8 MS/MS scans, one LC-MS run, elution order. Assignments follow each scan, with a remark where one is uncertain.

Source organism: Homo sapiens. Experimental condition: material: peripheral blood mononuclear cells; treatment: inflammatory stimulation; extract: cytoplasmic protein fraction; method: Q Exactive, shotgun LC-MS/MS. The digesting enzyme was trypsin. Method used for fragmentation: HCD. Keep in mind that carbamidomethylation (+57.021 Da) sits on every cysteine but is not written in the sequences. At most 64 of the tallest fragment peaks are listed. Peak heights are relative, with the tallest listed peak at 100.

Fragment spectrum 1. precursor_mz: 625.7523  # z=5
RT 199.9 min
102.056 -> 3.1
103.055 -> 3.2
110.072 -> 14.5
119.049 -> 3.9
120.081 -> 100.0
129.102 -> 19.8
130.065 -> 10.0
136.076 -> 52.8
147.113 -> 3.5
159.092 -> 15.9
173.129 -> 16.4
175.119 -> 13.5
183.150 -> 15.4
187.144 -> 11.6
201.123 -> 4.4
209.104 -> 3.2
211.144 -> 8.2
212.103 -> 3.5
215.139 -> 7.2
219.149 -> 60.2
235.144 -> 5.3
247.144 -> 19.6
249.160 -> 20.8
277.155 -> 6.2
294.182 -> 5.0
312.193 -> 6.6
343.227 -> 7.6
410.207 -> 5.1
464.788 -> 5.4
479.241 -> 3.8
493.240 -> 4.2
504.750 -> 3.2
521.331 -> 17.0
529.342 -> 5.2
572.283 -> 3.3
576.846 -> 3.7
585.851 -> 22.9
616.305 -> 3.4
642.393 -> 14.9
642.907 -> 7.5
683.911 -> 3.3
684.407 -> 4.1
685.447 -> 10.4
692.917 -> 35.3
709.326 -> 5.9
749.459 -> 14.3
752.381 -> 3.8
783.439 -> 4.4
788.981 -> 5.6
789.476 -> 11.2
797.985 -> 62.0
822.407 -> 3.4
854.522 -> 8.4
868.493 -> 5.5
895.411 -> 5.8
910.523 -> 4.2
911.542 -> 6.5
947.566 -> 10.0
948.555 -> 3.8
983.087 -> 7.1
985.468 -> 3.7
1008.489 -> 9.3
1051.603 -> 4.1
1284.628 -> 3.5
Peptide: FVYLDEKQHAWLPLTIEIKDRLQLR
ID confidence: 99%
Modifications: none | Share of listed intensity explained: 81%
Peak identities:
102.06,imm(E)
110.07,imm(H)
120.08,imm(F)
136.08,imm(Y)
159.09,imm(W)
175.12,y1
183.15,int LP-28
187.14,int LT-28
209.10,int HA
211.14,int LP
215.14,int LT
219.15,a2
247.14,b2
249.16,int YL-28
277.16,int YL
294.18,int PLT-18
312.19,int PLT
343.23,y5^2
410.21,b3
464.79,y7^2
521.33,y8^2
529.34,y4
572.28,b9-17^2
576.85,y9-18^2
585.85,y9^2
616.31,b10^2
642.39,y10^2
683.91,y11-18^2
684.41,y11-17^2
685.45,y5
692.92,y11^2
749.46,y12^2
788.98,y13-18^2
789.48,y13-17^2
797.99,y13^2
854.52,y14^2
911.54,y7-17
947.57,y15^2
983.09,y16^2

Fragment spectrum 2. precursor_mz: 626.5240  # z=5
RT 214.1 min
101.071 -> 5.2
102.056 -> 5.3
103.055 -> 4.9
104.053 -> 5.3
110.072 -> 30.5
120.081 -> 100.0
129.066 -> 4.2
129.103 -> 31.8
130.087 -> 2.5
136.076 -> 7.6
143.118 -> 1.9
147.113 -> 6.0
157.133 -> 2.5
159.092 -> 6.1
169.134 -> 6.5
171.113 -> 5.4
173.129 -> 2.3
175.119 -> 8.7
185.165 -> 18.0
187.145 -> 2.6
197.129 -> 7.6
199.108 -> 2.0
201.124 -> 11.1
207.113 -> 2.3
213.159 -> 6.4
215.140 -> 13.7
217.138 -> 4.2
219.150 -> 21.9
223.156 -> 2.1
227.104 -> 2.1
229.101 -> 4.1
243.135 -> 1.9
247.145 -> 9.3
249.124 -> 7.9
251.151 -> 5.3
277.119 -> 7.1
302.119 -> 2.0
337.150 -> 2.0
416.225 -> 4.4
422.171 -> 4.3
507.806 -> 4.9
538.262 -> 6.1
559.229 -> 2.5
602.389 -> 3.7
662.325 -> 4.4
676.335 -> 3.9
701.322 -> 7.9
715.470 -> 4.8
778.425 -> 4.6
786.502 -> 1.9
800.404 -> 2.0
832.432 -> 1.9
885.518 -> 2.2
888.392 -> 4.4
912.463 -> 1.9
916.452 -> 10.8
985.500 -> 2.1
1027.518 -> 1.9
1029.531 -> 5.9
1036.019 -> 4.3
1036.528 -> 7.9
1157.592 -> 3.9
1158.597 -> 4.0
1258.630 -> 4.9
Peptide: VFELMTSLHTKLEGFHTQISKYFSER
ID confidence: 90%
Modifications: none | Share of listed intensity explained: 64%
Peak identities:
101.07,imm(Q)
102.06,imm(E)
104.05,imm(M)
110.07,imm(H)
120.08,imm(F)
136.08,imm(Y)
173.13,int SL-28
175.12,y1
201.12,int SL
215.14,int EL-28
219.15,a2
223.16,int LH-28
243.14,int EL
247.15,b2
249.12,int FE-28
251.15,int LH
277.12,int FE
538.26,y4
701.32,y5
800.40,y13^2
912.46,y15-18^2
916.45,y7
985.50,y16^2
1027.52,y17-17^2
1029.53,y8
1036.02,y17^2
1036.53,y17^2 13C
1157.59,y9
1158.60,y9 13C
1258.63,y10

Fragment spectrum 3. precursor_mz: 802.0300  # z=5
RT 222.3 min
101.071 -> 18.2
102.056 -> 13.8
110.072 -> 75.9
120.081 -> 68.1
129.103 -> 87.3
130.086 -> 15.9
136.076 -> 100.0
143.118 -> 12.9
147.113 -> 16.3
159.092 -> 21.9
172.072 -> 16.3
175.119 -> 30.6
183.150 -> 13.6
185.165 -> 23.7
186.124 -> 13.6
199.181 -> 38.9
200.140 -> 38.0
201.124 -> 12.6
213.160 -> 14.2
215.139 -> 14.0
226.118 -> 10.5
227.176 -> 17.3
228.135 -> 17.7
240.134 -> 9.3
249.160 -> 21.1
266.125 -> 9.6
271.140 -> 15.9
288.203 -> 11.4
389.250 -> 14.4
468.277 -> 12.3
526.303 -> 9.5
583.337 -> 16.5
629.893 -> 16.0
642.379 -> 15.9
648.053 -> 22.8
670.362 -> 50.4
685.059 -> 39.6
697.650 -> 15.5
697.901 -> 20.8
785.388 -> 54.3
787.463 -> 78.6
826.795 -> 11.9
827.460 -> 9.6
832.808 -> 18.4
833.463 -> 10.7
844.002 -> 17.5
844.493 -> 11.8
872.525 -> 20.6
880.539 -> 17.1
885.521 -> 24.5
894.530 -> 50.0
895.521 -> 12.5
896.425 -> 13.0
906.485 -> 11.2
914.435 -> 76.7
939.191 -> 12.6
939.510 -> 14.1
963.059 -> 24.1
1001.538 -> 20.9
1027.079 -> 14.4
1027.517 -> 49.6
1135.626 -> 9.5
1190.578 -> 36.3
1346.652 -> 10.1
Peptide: RQGGLGPIRIPLLSDLTHQISKDYGVYLEDSGHTLR at M+1
ID confidence: 85%
Modifications: none | Share of listed intensity explained: 63%
Peak identities:
101.07,imm(Q)
102.06,imm(E)
110.07,imm(H)
136.08,imm(Y)
175.12,y1
186.12,y3-18^2
199.18,int LL-28
201.12,int LS
215.14,int LT
227.18,int LL
228.14,int GGL
266.13,int HQ
288.20,y2
389.25,y3
468.28,b9^2
526.30,y4
583.34,y5
629.89,b12^2
642.38,b18^3
670.36,y6
685.06,b19^3
785.39,y7
787.46,b15^2
832.81,b23^3
844.00,b16^2
885.52,b17-18^2
894.53,b17^2
896.43,y8-18
914.44,y8
939.19,b26^3
963.06,b18^2
1027.08,b19^2
1027.52,y9
1190.58,y10
1346.65,y12

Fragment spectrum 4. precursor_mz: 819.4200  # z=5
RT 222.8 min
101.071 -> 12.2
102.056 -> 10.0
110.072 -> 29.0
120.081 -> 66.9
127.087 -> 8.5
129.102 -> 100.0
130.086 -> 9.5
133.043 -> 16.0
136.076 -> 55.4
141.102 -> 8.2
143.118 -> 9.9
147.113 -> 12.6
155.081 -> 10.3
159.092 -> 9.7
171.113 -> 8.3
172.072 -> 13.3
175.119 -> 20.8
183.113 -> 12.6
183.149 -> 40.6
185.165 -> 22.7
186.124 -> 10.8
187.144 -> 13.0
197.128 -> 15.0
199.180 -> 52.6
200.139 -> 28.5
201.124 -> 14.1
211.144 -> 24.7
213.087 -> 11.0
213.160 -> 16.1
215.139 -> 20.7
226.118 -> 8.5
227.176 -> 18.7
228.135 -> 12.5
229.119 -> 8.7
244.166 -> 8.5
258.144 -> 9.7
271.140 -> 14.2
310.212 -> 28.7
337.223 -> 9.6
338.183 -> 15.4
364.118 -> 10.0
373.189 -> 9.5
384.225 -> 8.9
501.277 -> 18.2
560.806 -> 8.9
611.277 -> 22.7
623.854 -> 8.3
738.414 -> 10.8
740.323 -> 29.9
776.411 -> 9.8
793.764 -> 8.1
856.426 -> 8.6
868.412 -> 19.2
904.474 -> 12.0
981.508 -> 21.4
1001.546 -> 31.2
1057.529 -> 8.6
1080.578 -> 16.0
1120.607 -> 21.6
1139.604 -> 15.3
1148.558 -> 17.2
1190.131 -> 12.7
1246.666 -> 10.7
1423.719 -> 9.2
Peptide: LTLVCESAPGPITM(ox)DLTGDLEALKKETIVLKEGSEYR
ID confidence: 90%
Modifications: oxidation on M14 | Share of listed intensity explained: 35%
Peak identities:
102.06,imm(E)
133.04,imm(C(cam))
136.08,imm(Y)
175.12,y1
187.14,a2
197.13,b2-18
215.14,b2
226.12,int APG
310.21,b3-18
338.18,y2
364.12,int TM(ox)D
373.19,int LVC
611.28,y5
740.32,y6
776.41,y13^2
793.76,y21^3
856.43,b8-18
868.41,y7
981.51,y8
1080.58,y9
1139.60,y20^2
1190.13,y21^2
1246.67,y22^2
1423.72,y12

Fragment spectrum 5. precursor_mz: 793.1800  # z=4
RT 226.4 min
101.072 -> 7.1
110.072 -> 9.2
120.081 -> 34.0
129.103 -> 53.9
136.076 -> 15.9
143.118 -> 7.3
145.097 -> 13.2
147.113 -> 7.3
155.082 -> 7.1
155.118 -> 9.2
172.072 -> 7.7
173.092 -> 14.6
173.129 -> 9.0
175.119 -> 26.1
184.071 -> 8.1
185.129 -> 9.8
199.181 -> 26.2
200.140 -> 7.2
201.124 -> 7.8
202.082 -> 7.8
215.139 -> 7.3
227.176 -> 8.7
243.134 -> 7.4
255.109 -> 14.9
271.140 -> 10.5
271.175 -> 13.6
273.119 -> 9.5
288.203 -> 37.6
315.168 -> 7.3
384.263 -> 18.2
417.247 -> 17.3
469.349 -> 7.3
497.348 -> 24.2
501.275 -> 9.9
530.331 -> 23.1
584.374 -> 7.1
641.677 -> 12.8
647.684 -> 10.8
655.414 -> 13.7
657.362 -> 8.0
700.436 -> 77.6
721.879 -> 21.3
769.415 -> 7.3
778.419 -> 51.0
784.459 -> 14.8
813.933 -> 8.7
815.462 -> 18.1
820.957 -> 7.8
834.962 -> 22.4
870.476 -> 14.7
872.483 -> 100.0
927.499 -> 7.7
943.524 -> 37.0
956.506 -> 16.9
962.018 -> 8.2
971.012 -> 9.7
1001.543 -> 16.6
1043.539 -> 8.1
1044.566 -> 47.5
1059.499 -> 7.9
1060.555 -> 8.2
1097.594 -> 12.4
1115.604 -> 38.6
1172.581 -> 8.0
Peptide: KAAIISAEGDSKAAELIANSLATAGDGLIELR at M+1
ID confidence: 70%
Other possibilities: KAAIISAEGDSKAAELIAN(deam)SLATAGDGLIELR (20%)
Peak identities for the first candidate:
145.10,int AT-28
155.08,int AT-18
173.09,int AT
173.13,int IS-28
175.12,y1
184.07,int NS-18
185.13,int AI
199.18,int II-28
200.14,b2
201.12,int IS
202.08,int NS
215.14,int EL-28
227.18,int II
243.13,int EL
255.11,int ANS-18
271.18,b3
273.12,int ANS
288.20,y2
315.17,int NSL
384.26,b4
417.25,y3
469.35,a5
497.35,b5
530.33,y4
584.37,b6
647.68,b20^3
655.41,b7
657.36,b14^2
700.44,y6
721.88,b15^2
769.42,b16-18^2
778.42,b16^2
784.46,b8
815.46,y7
834.96,b17^2
870.48,b18^2
872.48,y8
927.50,b19^2
943.52,y9
956.51,b10
962.02,b20-18^2
971.01,b20^2
1043.54,b11
1044.57,y10
1097.59,y11-18
1115.60,y11

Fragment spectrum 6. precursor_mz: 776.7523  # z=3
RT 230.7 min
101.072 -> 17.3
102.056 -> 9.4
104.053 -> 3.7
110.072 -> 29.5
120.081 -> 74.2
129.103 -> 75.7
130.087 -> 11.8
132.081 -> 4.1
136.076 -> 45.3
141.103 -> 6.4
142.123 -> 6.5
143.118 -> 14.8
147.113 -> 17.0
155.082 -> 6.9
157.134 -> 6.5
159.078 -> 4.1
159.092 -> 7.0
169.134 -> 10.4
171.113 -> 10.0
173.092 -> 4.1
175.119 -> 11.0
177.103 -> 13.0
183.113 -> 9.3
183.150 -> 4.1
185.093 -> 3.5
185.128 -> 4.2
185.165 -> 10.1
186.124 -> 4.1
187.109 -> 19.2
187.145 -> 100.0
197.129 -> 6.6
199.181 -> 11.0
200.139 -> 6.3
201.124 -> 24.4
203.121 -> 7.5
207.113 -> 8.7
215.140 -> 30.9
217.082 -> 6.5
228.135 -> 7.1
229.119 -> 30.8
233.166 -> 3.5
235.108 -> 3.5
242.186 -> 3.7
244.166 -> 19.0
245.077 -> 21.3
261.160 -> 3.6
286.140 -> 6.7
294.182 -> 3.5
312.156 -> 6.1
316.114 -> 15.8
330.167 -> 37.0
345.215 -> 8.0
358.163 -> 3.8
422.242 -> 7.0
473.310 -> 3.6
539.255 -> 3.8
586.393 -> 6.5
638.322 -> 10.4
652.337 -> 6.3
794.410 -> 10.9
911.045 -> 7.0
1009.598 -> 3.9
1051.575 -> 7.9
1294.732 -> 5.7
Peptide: TLDLIDEAYGLDFYILKTPK
ID confidence: 90%
Modifications: none | Share of listed intensity explained: 68%
Peak identities:
102.06,imm(E)
120.08,imm(F)
129.10,y1-18
130.09,y1-17
136.08,imm(Y)
143.12,int GL-28
147.11,y1
171.11,int GL
187.15,a2
197.13,b2-18
201.12,int LD-28
207.11,int AY-28
215.14,b2
217.08,int DE-28
229.12,int LD
235.11,int AY
242.19,int LK
244.17,y2
245.08,int DE
286.14,int GLD
312.16,b3-18
316.11,int DEA
330.17,b3
345.22,y3
358.16,int IDE
473.31,y4
539.26,int LDFY
586.39,y5

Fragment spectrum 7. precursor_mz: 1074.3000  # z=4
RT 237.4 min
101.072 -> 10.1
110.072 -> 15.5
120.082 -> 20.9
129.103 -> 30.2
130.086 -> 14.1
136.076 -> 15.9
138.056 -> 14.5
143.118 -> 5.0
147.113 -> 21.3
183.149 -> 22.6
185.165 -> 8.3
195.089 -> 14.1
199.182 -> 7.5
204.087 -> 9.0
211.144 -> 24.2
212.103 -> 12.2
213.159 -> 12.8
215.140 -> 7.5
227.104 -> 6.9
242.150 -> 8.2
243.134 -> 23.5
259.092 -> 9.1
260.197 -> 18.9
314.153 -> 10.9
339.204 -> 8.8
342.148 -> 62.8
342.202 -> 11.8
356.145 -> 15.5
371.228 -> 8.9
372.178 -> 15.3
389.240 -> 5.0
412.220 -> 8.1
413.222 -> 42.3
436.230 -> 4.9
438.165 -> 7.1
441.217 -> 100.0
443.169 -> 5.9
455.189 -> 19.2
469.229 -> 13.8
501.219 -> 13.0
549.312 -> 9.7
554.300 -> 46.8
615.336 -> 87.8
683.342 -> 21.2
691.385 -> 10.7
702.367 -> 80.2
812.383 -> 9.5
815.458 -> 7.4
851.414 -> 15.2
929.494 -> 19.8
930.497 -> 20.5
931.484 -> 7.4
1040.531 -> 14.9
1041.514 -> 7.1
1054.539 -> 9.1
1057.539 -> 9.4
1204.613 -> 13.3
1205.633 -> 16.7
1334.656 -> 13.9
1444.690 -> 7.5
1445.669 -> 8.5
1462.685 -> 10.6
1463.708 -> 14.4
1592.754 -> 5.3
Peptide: FRKETDN(deam)AAIIMKVDKDRQMVVLEEEFQNISPEELK
ID confidence: 45%
Other possibilities: FRKETDNAAIIMKVDKDRQ(deam)MVVLEEEFQNISPEELK (20%); FRKETDNAAIIMKVDKDRQMVVLEEEFQNISPEELK at M+1 (15%)
Peak identities for the first candidate:
101.07,imm(Q)
120.08,imm(F)
129.10,y1-18
130.09,y1-17
147.11,y1
260.20,y2
342.20,int VLE
356.15,int PEE
371.23,y3-18
372.18,int LEE
389.24,y3
412.22,int NISP
469.23,int PEEL
501.22,int LEEE
615.34,y5
702.37,y6
815.46,y7
929.49,y8
930.50,y8 13C
931.48,b16^2
1040.53,y9-17
1057.54,y9
1204.61,y10
1444.69,y12-18
1445.67,y12-17
1462.69,y12

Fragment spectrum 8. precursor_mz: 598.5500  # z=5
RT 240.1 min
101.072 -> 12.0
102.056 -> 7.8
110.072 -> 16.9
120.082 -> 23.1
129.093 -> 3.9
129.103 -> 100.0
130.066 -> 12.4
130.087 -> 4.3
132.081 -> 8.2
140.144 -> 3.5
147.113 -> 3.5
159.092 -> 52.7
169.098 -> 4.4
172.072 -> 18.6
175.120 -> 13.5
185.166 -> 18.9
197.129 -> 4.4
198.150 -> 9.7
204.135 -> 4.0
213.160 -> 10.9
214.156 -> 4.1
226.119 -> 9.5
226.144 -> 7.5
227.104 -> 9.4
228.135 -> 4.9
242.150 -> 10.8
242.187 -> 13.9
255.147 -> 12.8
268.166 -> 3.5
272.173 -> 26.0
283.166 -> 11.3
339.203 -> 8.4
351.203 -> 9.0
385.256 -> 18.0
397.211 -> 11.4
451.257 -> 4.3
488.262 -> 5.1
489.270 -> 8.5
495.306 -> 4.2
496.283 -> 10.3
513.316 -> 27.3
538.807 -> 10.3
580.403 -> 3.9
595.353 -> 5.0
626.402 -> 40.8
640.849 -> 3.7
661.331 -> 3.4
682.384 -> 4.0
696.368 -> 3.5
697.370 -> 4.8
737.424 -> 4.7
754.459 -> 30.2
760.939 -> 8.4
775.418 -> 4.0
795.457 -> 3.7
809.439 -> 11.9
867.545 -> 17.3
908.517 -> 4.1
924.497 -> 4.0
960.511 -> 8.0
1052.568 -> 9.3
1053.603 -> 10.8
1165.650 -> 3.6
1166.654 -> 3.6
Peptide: LKPEIKDVIEQLNLVTTWLQLQIPR at M+1
ID confidence: 75%
Other possibilities: LKPEIKDVIEQLN(deam)LVTTWLQLQIPR (10%); LKPEIKDVIEQ(deam)LNLVTTWLQLQIPR (5%)
Peak identities for the first candidate:
101.07,imm(Q)
102.06,imm(E)
159.09,imm(W)
175.12,y1
185.17,int VI-28
213.16,int VI
214.16,int QL-28
227.10,int PE
228.14,int LN
242.15,int QL
242.19,b2
255.15,y2-17
272.17,y2
339.20,int QIP
385.26,y3
451.26,b4-17
495.31,y4-18
513.32,y4
626.40,y5
682.38,int PEIKDV
754.46,y6
760.94,b13^2
867.55,y7